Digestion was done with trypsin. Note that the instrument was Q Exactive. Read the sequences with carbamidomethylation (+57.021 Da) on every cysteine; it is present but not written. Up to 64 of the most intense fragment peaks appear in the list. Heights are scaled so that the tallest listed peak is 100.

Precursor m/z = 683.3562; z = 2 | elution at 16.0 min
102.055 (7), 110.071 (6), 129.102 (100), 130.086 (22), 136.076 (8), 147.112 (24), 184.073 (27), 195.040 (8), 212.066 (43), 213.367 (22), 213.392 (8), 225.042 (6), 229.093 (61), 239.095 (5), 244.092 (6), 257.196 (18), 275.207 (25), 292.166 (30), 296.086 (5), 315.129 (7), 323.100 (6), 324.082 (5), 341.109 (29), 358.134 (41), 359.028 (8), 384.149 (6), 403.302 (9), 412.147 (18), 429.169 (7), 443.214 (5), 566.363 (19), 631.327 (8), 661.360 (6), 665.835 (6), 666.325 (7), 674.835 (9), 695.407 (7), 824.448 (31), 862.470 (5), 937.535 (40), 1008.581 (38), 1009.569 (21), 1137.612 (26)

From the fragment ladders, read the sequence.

The precursor is at m/z 683.3562, its charge is 2+, and its neutral mass is 1364.698 Da.

Take water plus a proton (19.018) as the start and read the y series from the C-terminus:
y1 147.112: +128.094 = K
y2 275.207: +128.095 = K
y3 403.302: +128.095 = K
y4 566.363: +163.061 = Y
y5 695.407: +129.044 = E
y6 824.448: +129.041 = E
y7 937.535: +113.087 = L/I
y9 1137.612: +200.077 = a mass that would fit A + E
Going from the last y ion to the whole peptide (MH+): 228.09 = a mass that would fit D + L/I, or E + V, or M + P, or N + N

b series, read from the N-terminus, starting from a proton (1.007):
b2 229.093: +228.086 = a mass that would fit M + P, or N + N
b3 358.134: +129.041 = E
b4 429.169: +71.035 = A

From these steps alone: [228.086 Da]EALEEYKKK. I and L are not distinguished.

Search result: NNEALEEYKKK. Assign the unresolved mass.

228.086 = NN (calculated 228.086)
The whole peptide comes to 1364.694 Da, against 1364.698 measured.

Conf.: 0.99
Peaks accounted for: 129.102 is y1-H2O | 229.093 is b2 | 212.066 is b2-NH3 | 358.134 is b3 | 937.535 is y7 | 824.448 is y6 | 292.166 is int. YK | 341.109 is b3-NH3 | 1137.612 is y9 | 275.207 is y2 | 147.112 is y1 | 130.086 is y1-NH3 | 566.363 is y4 | 412.147 is b4-NH3 | 257.196 is y2-H2O | 403.302 is y3 | 674.835 is prec-NH3(2+) | 136.076 is immonium Y | 695.407 is y5 | 315.129 is int. NEA | 429.169 is b4 | 102.055 is immonium E | 244.092 is int. NE | 443.214 is int. EALE